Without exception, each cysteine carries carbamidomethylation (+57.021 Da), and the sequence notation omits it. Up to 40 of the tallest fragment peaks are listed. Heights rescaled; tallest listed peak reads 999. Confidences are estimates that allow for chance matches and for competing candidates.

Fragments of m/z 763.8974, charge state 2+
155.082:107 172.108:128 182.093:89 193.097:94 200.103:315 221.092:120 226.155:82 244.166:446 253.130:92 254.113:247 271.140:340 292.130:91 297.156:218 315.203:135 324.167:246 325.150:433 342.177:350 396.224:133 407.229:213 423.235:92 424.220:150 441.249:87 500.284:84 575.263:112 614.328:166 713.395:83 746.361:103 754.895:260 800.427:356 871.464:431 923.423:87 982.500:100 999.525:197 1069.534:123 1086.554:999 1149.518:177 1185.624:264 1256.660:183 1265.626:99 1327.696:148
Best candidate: QAAAVSQASVNNAAPK
Confidence: high, 99%
Elemental formula: C63H107N21O23 | Monoisotopic mass: 1525.7849 Da | Mass error: -3.0 ppm | Share of listed intensity explained: 82% | Bond coverage: 12 of 15 | Protein's organism: Segatella baroniae | Neutral mass: 1525.780 Da
Ions assigned:
244.166,y2
315.203,y3
500.284,y5
614.328,y6
713.395,y7
800.427,y8
871.464,y9
999.525,y10
1086.554,y11
1185.624,y12
1256.660,y13
1327.696,y14
200.103,b2
271.140,b3
342.177,b4
441.249,b5
226.155,y2-H2O
982.500,y10-NH3
1069.534,y11-NH3
182.093,b2-H2O
253.130,b3-H2O
254.113,b3-NH3
324.167,b4-H2O
325.150,b4-NH3
423.235,b5-H2O
424.220,b5-NH3
1265.626,b14-H2O
172.108,a2
754.895,precursor-H2O^2

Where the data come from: Sample: Segatella baroniae B14. Prevotella bryantii B14 was grown anaerobically with or without monensin (ethanol vehicle control) and sampled over 72 h for label-free proteomics. The design compares monensin-treated and control cultures across time points, with triplicate cultures. Experimental condition: strain: B14; material: cells; medium: M2-B. Proteolytic enzyme: trypsin. Which instrument and fragmentation? Q Exactive HF and HCD.